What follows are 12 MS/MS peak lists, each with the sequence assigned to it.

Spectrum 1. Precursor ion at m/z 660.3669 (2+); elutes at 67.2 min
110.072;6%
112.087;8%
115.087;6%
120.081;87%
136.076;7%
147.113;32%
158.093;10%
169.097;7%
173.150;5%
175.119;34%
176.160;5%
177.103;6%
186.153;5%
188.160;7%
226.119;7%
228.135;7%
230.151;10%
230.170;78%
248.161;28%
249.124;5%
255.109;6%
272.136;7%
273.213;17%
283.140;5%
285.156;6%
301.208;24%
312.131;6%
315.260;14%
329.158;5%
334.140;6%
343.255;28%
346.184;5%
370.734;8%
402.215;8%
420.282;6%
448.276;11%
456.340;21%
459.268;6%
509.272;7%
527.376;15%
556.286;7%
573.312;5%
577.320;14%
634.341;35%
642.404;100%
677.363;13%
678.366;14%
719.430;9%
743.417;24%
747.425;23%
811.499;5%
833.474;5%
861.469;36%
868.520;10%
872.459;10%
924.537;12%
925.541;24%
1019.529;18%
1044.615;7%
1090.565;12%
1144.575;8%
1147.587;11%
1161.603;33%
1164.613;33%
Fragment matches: y1 +R (175.119), y3 +GN (346.184), y4 +L (459.268), y5 +N (573.312), y7 +GL (743.417), y8 +E (872.459), y9 +F (1019.529), b1 +[+229.1629]-A (301.208), b2 +F (448.276), b3 +E (577.320), b4 +G (634.341), b5 +L (747.425), b6 +N (861.469), y1-NH3 (158.093), y2-NH3 (272.136), y3-NH3 (329.158), y5-NH3 (556.286), a1 (273.213), a2 (420.282), a5 (719.430), a6 (833.474), internal-GLN (285.156), internal-FEG (334.140), immonium R-NH3 (112.087), immonium F (120.081), whole tag (230.170)
Sequence: [+229.1629]-AFEGLNLGNR 0.99
Modifications: a TMT 6/10/11-plex tag on the N-terminus; Cleavages seen: 8 of 9; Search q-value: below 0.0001

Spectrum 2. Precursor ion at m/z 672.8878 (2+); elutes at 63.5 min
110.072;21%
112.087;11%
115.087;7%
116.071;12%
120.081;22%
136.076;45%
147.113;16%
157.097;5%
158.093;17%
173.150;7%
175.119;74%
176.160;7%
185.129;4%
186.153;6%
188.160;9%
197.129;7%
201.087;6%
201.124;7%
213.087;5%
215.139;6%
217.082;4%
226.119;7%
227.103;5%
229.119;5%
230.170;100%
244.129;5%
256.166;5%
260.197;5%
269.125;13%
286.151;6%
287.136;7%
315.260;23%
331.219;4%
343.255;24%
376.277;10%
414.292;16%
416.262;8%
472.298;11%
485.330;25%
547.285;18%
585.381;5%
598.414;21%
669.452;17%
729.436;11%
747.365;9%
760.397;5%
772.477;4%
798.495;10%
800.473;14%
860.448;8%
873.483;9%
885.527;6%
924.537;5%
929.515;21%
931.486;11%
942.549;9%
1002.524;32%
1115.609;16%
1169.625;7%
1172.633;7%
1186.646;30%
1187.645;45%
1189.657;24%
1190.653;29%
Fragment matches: y1 +R (175.119), y3 +LQ (416.262), y7 (760.397), y8 +L (873.483), y9 +E (1002.524), b1 +[+229.1629]-L (343.255), b2 +E (472.298), b3 +L (585.381), b5 +SG (729.436), b6 +A (800.473), b7 +E (929.515), y1-NH3 (158.093), y2-NH3 (286.151), a1 (315.260), a6 (772.477), immonium R-NH3 (112.087), whole tag (230.170)
Sequence: [+229.1629]-LELSGAELQR 0.99
Modifications: a TMT 6/10/11-plex tag on the N-terminus; Cleavages seen: 7 of 9; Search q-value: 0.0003

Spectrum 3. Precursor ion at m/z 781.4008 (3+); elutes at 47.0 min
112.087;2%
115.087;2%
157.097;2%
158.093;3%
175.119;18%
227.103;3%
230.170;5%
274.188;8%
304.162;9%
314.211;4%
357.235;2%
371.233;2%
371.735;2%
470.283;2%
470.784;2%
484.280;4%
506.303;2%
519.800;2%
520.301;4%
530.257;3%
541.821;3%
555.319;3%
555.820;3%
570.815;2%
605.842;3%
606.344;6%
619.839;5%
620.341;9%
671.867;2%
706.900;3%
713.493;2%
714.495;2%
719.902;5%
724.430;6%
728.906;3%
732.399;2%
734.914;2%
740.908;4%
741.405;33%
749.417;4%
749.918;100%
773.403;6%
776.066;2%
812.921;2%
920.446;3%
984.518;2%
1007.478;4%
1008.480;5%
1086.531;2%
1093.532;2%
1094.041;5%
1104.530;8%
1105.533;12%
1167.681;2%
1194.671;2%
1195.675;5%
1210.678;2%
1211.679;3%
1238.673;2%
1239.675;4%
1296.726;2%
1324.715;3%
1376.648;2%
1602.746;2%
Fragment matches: y1 +R (175.119), y2 +V (274.188), y10 (920.446), y11 +S (1007.478), y12 +P (1104.530), b4++ (314.211), b5++ +N (371.233), b7++ +PE (484.280), b8++ +A (519.800), b9++ +A (555.319), b10 +E (1238.673), b10++ (619.839), y1-NH3 (158.093), y5-NH3 (530.257), b5-NH3 (724.430), a10 (1210.678), immonium R-NH3 (112.087), whole tag (230.170), b9++ 13C (555.820)
Sequence: [+229.1629]-AGLRNPEAAEPSGSGATGSEVR 0.90
Modifications: a TMT 6/10/11-plex tag on the N-terminus; Cleavages seen: 10 of 21; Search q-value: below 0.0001

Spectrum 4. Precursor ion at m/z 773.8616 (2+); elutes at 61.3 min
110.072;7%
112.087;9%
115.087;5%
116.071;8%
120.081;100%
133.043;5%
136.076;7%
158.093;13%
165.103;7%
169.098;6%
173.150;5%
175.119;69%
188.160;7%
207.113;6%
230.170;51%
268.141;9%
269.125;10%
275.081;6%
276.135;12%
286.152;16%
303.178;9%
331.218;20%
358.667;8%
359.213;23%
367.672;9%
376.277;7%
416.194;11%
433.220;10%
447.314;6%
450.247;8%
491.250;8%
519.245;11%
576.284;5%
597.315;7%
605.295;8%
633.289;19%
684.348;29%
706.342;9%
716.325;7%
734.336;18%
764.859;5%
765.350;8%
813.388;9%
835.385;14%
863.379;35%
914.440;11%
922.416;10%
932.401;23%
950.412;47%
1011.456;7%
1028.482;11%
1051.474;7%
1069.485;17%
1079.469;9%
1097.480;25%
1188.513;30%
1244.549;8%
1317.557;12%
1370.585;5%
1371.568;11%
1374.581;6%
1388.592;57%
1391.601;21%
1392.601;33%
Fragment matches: y1 +R (175.119), y2 +Q (303.178), y3 +F (450.247), y4 +F (597.315), y5 +S (684.348), y6 +E (813.388), y7 +T (914.440), y8 +N (1028.482), y9 +C[+57.0215] (1188.513), b1 +[+229.1629]-E (359.213), b2 +C[+57.0215] (519.245), b3 +N (633.289), b4 +T (734.336), b5 +E (863.379), b6 +S (950.412), b7 +F (1097.480), b8 +F (1244.549), y1-NH3 (158.093), y2-NH3 (286.152), y3-NH3 (433.220), y8-NH3 (1011.456), b4-H2O (716.325), b6-H2O (932.401), b7-H2O (1079.469), a1 (331.218), a2 (491.250), a3 (605.295), a4 (706.342), a5 (835.385), a6 (922.416), a7 (1069.485), precursor-H2O++ (764.859), precursor-NH3++ (765.350), internal-C[+57.0215]N (275.081), internal-FQ (276.135), immonium R-NH3 (112.087), immonium F (120.081), immonium C(cam) (133.043), whole tag (230.170)
Sequence: [+229.1629]-EC[+57.0215]NTESFFQR 0.99
Modifications: a TMT 6/10/11-plex tag on the N-terminus and carbamidomethylation on C2; Cleavages seen: 9 of 9; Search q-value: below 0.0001

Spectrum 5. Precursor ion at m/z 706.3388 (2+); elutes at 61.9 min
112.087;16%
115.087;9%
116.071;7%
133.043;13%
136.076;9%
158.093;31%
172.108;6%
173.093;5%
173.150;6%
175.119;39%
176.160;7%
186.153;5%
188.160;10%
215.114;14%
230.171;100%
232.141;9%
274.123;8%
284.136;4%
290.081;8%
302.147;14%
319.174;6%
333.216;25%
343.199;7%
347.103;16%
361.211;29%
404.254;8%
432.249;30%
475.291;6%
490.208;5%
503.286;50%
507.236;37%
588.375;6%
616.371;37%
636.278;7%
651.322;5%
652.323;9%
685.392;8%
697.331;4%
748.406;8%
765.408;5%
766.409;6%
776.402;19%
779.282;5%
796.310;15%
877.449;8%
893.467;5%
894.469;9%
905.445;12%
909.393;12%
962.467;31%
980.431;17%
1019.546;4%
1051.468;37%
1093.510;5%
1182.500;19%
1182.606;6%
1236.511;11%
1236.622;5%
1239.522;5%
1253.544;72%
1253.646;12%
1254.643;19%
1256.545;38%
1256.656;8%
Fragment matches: y1 +R (175.119), y2 +G (232.141), y3 +S (319.174), y5 +GM (507.236), y6 +E (636.278), y7 +C[+57.0215] (796.310), y8 +L (909.393), y9 +A (980.431), y10 +A (1051.468), b1 +[+229.1629]-M (361.211), b2 +A (432.249), b3 +A (503.286), b4 +L (616.371), b5 +C[+57.0215] (776.402), b6 +E (905.445), b7 +G (962.467), b8 +M (1093.510), y1-NH3 (158.093), y2-NH3 (215.114), y3-NH3 (302.147), y5-NH3 (490.208), y7-NH3 (779.282), a1 (333.216), a2 (404.254), a3 (475.291), a4 (588.375), a5 (748.406), a6 (877.449), precursor-H2O++ (697.331), internal-LC[+57.0215] (274.123), internal-C[+57.0215]E (290.081), internal-C[+57.0215]EG (347.103), immonium R-NH3 (112.087), immonium C(cam) (133.043), whole tag (230.171)
Sequence: [+229.1629]-MAALC[+57.0215]EGMSGR 0.99
Modifications: a TMT 6/10/11-plex tag on the N-terminus and carbamidomethylation on C5; Cleavages seen: 10 of 10; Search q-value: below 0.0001

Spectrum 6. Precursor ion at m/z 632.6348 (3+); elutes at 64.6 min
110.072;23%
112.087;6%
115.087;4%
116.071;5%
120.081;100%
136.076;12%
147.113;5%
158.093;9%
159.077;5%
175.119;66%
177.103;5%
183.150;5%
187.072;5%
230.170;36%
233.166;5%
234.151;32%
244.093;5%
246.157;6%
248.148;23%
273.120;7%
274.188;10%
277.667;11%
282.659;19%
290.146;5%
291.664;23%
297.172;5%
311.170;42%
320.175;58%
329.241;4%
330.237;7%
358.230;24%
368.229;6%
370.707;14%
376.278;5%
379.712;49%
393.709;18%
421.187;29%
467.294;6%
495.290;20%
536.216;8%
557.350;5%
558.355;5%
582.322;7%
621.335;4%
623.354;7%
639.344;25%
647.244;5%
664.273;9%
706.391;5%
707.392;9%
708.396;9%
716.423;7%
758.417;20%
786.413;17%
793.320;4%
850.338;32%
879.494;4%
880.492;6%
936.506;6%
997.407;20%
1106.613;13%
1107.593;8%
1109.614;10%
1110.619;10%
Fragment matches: y1 +R (175.119), y2 +D (290.146), y3 +M (421.187), y4 +D (536.216), y5 +Q (664.273), y6 +E (793.320), y7 +G (850.338), y8 +F (997.407), b1 +[+229.1629]-Q (358.230), b2 +H (495.290), b2++ (248.148), b3 +S (582.322), b3++ (291.664), b4 +G (639.344), b4++ (320.175), b5 +F (786.413), b5++ (393.709), y1-NH3 (158.093), y2-NH3 (273.120), y5-NH3 (647.244), b3-H2O++ (282.659), b4-H2O (621.335), b4-H2O++ (311.170), a1 (330.237), a2 (467.294), a5 (758.417), internal-GE-CO (159.077), internal-GE (187.072), internal-QD (244.093), immonium H (110.072), immonium R-NH3 (112.087), immonium F (120.081), whole tag (230.170)
Sequence: [+229.1629]-QHSGFLFGEQDMDR 0.99
Modifications: a TMT 6/10/11-plex tag on the N-terminus; Cleavages seen: 13 of 13; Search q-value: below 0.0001

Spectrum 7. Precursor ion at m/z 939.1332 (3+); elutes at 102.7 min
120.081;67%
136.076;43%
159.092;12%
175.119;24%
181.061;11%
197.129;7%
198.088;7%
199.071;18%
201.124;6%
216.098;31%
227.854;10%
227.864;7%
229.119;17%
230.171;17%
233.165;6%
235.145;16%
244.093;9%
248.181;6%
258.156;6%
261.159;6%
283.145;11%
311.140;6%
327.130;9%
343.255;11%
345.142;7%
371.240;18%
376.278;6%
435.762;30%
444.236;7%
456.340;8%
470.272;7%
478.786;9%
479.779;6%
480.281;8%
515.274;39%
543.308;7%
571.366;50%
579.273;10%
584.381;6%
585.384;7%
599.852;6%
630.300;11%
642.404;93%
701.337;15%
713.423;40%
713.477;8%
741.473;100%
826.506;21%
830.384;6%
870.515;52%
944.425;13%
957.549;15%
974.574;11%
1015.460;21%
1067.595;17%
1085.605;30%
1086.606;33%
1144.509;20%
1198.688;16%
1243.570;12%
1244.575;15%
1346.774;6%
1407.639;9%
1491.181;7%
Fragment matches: y1 +R (175.119), y4 +AWM[+15.9949] (579.273), b1 +[+229.1629]-L (343.255), b2 +L (456.340), b3 +D (571.366), b4 +A (642.404), b5 +V (741.473), b6 +E (870.515), b7 +S (957.549), b8 +Q (1085.605), b9 +L (1198.688), y2-CH4SO (258.156), y3-CH4SO (444.236), y4-CH4SO (515.274), y5-CH4SO (630.300), y6-CH4SO (701.337), y7-CH4SO (830.384), y8-CH4SO (944.425), y9-CH4SO (1015.460), y10-CH4SO (1144.509), y11-CH4SO (1243.570), b8-H2O (1067.595), a5 (713.477), internal-SQ-H2O (198.088), internal-LD-CO (201.124), internal-SQ (216.098), internal-LD (229.119), internal-LF-CO (233.165), internal-NE (244.093), internal-LF (261.159), internal-FY-CO (283.145), internal-FY (311.140), internal-ESQ-H2O (327.130), internal-ESQ (345.142), immonium F (120.081), immonium Y (136.076), immonium W (159.092), whole tag (230.171), b8 13C (1086.606), y11-CH4SO 13C (1244.575)
Sequence: [+229.1629]-LLDAVESQLFYVEANEADAWM[+15.9949]R 0.99
Modifications: a TMT 6/10/11-plex tag on the N-terminus and oxidation on M21; Cleavages seen: 11 of 21; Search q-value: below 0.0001

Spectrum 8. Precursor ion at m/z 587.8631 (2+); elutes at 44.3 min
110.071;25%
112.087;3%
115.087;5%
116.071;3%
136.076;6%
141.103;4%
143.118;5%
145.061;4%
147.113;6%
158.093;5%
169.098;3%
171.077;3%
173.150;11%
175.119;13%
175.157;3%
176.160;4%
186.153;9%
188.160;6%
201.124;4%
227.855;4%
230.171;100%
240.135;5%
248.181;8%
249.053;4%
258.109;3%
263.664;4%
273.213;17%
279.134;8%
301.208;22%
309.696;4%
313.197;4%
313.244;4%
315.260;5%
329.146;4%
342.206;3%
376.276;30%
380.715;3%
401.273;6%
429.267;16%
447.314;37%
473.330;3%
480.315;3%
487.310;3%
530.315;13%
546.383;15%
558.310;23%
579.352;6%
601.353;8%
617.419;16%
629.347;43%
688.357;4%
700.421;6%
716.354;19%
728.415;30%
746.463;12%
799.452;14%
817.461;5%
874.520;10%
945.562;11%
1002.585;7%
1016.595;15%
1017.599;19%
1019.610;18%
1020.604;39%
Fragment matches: y1 +K[+229.1629] (376.276), y2 +A (447.314), y3 +V (546.383), y4 +A (617.419), y5 +E (746.463), y6 +Q (874.520), b1 +[+229.1629]-A (301.208), b2 +Q (429.267), b3 +E (558.310), b4 +A (629.347), b5 +V (728.415), b6 +A (799.452), a1 (273.213), a2 (401.273), a3 (530.315), a4 (601.353), a5 (700.421), precursor-NH3++ (579.352), internal-QE (258.109), internal-QEA (329.146), whole tag (230.171)
Sequence: [+229.1629]-AQEAVAK[+229.1629] 0.99
Modifications: a TMT 6/10/11-plex tag on the N-terminus and a TMT 6/10/11-plex tag on K7; Cleavages seen: 6 of 6; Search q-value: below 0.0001

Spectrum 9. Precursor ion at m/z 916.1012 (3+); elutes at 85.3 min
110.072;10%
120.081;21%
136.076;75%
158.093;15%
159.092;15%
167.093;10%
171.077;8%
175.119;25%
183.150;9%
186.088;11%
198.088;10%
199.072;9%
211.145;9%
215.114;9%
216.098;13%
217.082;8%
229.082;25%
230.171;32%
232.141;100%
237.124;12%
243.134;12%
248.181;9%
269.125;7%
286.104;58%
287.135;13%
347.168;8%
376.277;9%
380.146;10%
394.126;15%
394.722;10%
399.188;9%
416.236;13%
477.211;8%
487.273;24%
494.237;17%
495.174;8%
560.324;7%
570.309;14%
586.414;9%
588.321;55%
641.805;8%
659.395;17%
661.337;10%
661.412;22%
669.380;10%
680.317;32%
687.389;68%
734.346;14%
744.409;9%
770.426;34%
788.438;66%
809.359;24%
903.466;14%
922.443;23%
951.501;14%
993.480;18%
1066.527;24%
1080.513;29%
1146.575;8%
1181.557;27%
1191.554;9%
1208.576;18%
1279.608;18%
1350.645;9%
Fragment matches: y1 +R (175.119), y2 +G (232.141), y3 +D (347.168), y4 +F (494.237), y5 +W (680.317), y6 +E (809.359), y7 +I (922.443), y8 +A (993.480), y9 +S (1080.513), y10 +Q (1208.576), y11 +A (1279.608), y12 +A (1350.645), b2 +[+229.1629]-GE (416.236), b3 +A (487.273), b4 +T (588.321), b5 +V (687.389), b6 +T (788.438), b7 +Y (951.501), b8 +D (1066.527), b9 +D (1181.557), y1-NH3 (158.093), y2-NH3 (215.114), y4-NH3 (477.211), y10-NH3 (1191.554), b4-H2O (570.309), b5-H2O (669.380), b6-H2O (770.426), a4 (560.324), a5 (659.395), internal-NA (186.088), internal-TN-H2O (198.088), internal-DT-H2O (199.072), internal-TN (216.098), internal-DT (217.082), internal-IE (243.134), internal-TNA-H2O (269.125), internal-TNA (287.135), internal-TYD (380.146), internal-YDD (394.126), internal-TYDD (495.174), immonium F (120.081), immonium Y (136.076), immonium W (159.092), whole tag (230.171)
Sequence: [+229.1629]-GEATVTYDDTNAAQSAIEWFDGR 0.99
Modifications: a TMT 6/10/11-plex tag on the N-terminus; Cleavages seen: 20 of 22; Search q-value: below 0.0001

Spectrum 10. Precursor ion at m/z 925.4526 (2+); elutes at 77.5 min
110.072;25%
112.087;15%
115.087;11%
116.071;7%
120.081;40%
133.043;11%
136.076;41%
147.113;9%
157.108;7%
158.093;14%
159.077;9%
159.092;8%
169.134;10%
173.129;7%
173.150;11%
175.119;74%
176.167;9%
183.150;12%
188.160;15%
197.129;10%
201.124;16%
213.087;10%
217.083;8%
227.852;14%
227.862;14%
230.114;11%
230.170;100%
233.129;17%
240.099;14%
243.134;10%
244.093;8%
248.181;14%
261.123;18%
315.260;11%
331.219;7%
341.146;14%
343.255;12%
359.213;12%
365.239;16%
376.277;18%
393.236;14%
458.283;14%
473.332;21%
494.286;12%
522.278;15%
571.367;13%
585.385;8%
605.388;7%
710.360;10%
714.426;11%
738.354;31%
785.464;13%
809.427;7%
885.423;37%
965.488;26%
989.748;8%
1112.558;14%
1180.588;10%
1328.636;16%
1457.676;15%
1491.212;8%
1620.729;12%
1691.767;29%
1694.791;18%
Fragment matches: y1 +R (175.119), y8 (965.488), y9 +F (1112.558), y11 +SE (1328.636), y12 +E (1457.676), b1 +[+229.1629]-Y (393.236), b2 +E (522.278), b4 +SE (738.354), b5 +F (885.423), y1-H2O (157.108), y1-NH3 (158.093), a1 (365.239), a2 (494.286), a4 (710.360), immonium R-NH3 (112.087), immonium F (120.081), immonium C(cam) (133.043), immonium Y (136.076), whole tag (230.170)
Sequence: [+229.1629]-YESEFPYISLC[+57.0215]GR 0.90
Modifications: a TMT 6/10/11-plex tag on the N-terminus and carbamidomethylation on C11; Cleavages seen: 5 of 12; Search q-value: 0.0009

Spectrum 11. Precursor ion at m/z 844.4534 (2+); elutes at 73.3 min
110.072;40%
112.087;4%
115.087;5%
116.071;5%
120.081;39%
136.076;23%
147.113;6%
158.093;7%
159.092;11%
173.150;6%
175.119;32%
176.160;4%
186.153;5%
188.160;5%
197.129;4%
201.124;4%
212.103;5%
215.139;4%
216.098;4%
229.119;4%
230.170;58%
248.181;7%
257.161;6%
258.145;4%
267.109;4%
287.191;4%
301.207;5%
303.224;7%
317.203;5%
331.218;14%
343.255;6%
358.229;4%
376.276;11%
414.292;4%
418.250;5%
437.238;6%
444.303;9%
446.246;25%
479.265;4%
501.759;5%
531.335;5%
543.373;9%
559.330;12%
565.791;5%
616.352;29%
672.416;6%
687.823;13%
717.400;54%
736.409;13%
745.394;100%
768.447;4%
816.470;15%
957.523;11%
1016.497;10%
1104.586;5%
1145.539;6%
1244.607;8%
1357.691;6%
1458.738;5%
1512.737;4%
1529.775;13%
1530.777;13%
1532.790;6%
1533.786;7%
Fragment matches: y1 +R (175.119), y8 (1016.497), y9 +E (1145.539), y10 +V (1244.607), y11 +I (1357.691), b1 +[+229.1629]-T (331.218), b2 +I (444.303), b3 +V (543.373), b4 +E (672.416), b7 +GNN (957.523), b8 +F (1104.586), y1-NH3 (158.093), y2-NH3 (257.161), a1 (303.224), immonium R-NH3 (112.087), immonium F (120.081), immonium Y (136.076), whole tag (230.170)
Sequence: [+229.1629]-TIVEGNNFYFVR 0.99
Modifications: a TMT 6/10/11-plex tag on the N-terminus; Cleavages seen: 7 of 11; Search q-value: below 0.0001

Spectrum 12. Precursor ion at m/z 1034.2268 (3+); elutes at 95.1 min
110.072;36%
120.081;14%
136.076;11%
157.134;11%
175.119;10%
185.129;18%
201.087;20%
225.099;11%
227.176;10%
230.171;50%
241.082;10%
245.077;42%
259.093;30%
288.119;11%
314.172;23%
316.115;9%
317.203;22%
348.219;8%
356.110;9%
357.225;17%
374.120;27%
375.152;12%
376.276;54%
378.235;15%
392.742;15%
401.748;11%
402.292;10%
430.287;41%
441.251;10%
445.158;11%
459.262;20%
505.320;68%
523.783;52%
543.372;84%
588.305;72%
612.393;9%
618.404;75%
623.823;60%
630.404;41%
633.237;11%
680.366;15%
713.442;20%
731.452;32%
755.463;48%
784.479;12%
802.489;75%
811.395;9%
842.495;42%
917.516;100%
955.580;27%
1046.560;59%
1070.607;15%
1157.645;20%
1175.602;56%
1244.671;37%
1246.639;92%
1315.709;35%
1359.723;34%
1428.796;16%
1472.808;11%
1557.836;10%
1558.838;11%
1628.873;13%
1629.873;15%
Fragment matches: y1 +K[+229.1629] (376.276), y2 +E (505.320), y3 +L (618.404), y4 +H (755.463), y4++ (378.235), y5 +S (842.495), y6 +L (955.580), y7 +D (1070.607), y8 +S (1157.645), y9 +S (1244.671), y10 +A (1315.709), y11 +L (1428.796), y12 +E (1557.836), y13 +A (1628.873), b1 +[+229.1629]-S (317.203), b2 +I (430.287), b3 +I (543.372), b4 +S (630.404), b5 +T (731.452), b6 +A (802.489), b7 +D (917.516), b8 +E (1046.560), b9 +E (1175.602), b10 +A (1246.639), b11 +L (1359.723), b12 +L (1472.808), b4-H2O (612.393), b5-H2O (713.442), b6-H2O (784.479), a2 (402.292), internal-AL-CO (157.134), internal-AL (185.129), internal-EA (201.087), internal-SH (225.099), internal-II (227.176), internal-EE-H2O (241.082), internal-DE (245.077), internal-EE (259.093), internal-TAD (288.119), internal-EAL (314.172), internal-ADE (316.115), internal-DEE-H2O (356.110), internal-DEE (374.120), internal-STAD (375.152), internal-ADEE (445.158), immonium H (110.072), whole tag (230.171), y12 13C (1558.838), y13 13C (1629.873)
Sequence: [+229.1629]-SIISTADEEALLAELASSDLSHLEK[+229.1629] 0.99
Modifications: a TMT 6/10/11-plex tag on the N-terminus and a TMT 6/10/11-plex tag on K25; Cleavages seen: 24 of 24; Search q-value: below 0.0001

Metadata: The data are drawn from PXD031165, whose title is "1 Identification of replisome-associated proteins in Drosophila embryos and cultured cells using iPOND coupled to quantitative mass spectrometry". Derived from Drosophila melanogaster. The sample: extract: iPOND streptavidin pull-down of EdU-labelled nascent chromatin; multiplexed conditions: EdU pulse and thymidine chase replicates. Peptides were produced with trypsin as the protease. How were the ions fragmented? By HCD.